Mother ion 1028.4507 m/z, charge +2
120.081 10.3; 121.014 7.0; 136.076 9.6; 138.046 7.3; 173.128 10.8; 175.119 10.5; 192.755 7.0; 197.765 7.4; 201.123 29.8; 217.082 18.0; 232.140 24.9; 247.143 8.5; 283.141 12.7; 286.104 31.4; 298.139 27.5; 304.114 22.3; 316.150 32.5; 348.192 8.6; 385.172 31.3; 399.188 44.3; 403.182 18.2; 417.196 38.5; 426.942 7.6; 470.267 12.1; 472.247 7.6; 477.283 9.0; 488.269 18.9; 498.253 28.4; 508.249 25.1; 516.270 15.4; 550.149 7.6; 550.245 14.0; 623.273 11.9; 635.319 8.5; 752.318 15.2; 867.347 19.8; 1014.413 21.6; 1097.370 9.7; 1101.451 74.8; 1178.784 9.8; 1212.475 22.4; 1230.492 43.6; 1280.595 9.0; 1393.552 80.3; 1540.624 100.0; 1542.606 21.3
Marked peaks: Imm-F 120.08, Imm-Y 136.08, a(2) 173.13, y(1) 175.12, b(2) 201.12, int DT 217.08, y(2) 232.14, int VF 247.14, int SDT-H2O 286.10, b(3)-H2O 298.14, int SDT 304.11, b(3) 316.15, int TVF 348.19, b(4)-H2O 399.19, int SDTV 403.18, b(4) 417.20, a(5) 488.27, b(5)-H2O 498.25, y(4) 508.25, b(5) 516.27, y(5) 623.27, y(6) 752.32, y(7) 867.35, y(8) 1014.41, y(9) 1101.45, y(10)-H2O 1212.48, y(10) 1230.49, y(11) 1393.55, y(12) 1540.62
ID: LSDTVFYESFDEDFEGR
How sure: secure
PTMs: none
Chemical formula: C92H126N20O34
Monoisotopic mass: 2054.8745 Da
Precursor mass error: +6.0 ppm
Bonds covered: 14 of 16
Source protein: Calnexin (LOC112279926, A0A2K1KUN5)
Residues: 28-44
Observed mass: 2054.887 Da
Specificity: one end was not made by the enzyme
Stretches of unproven order: L1-S2, F14-E15

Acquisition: Biological source: Physcomitrium patens. Protease: trypsin. Instrument = Q Exactive; fragmentation = HCD.